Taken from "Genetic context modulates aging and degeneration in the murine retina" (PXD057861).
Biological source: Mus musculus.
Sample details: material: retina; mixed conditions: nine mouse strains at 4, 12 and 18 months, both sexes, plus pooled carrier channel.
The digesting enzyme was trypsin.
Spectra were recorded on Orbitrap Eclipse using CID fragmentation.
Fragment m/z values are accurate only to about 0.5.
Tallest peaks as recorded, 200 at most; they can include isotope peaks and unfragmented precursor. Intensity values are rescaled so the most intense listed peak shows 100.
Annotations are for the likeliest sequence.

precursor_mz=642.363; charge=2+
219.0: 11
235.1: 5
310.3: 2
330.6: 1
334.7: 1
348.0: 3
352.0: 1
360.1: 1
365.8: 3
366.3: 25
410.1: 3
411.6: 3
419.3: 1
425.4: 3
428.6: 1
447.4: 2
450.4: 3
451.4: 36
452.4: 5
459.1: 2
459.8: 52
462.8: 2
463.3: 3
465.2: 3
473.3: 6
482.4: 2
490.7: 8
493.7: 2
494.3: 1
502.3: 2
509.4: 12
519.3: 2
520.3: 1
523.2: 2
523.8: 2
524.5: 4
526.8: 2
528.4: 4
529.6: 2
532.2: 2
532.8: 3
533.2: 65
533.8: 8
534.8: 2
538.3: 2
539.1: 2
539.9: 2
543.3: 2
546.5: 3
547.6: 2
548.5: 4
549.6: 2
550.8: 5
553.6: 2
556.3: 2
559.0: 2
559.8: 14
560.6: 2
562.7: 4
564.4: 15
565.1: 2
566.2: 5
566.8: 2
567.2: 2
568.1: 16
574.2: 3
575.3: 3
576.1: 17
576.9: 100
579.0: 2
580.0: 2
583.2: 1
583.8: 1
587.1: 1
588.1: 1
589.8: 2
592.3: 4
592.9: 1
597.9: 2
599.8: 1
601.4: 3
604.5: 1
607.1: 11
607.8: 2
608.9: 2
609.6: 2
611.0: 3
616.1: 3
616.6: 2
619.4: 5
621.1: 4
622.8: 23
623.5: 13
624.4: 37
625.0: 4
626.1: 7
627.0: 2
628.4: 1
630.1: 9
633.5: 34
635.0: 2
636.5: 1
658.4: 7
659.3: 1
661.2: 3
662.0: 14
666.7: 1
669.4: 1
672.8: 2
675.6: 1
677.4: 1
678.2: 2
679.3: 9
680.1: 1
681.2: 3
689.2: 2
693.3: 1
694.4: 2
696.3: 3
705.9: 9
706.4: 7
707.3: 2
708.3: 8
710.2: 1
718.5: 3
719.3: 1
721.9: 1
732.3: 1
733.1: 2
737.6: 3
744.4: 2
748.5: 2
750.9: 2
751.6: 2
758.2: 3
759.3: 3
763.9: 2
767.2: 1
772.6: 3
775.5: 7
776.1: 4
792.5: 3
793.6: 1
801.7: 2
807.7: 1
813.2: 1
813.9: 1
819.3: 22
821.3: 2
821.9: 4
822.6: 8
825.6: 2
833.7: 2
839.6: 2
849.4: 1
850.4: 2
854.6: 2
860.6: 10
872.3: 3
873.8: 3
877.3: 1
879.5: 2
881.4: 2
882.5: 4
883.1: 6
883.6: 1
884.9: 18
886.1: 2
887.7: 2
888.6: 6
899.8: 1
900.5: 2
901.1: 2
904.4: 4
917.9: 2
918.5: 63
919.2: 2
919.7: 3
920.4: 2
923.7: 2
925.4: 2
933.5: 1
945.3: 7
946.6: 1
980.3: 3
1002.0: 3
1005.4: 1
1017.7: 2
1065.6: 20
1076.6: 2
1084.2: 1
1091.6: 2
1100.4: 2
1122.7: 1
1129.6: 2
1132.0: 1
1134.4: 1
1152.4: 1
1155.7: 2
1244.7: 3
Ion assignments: 219.0: y2; 366.3: y3; 465.2: y4; 708.3: y7; 463.3: b2; 576.1: b3; 819.3: b6; 918.5: b7; 1065.6: b8; 904.4: y9-H2O; 633.5: p-H2O++
Leading candidate: (tmtpro)-GTLAGDVFSL
Match probability: 98%
Modified residues: a TMTpro tag on the N-terminus; Calculated monoisotopic mass: 1282.7094 Da; Backbone bonds with an ion: 5 of 9; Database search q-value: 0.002; Order not shown by the fragments: G1-T2, A4-D6, S9-L10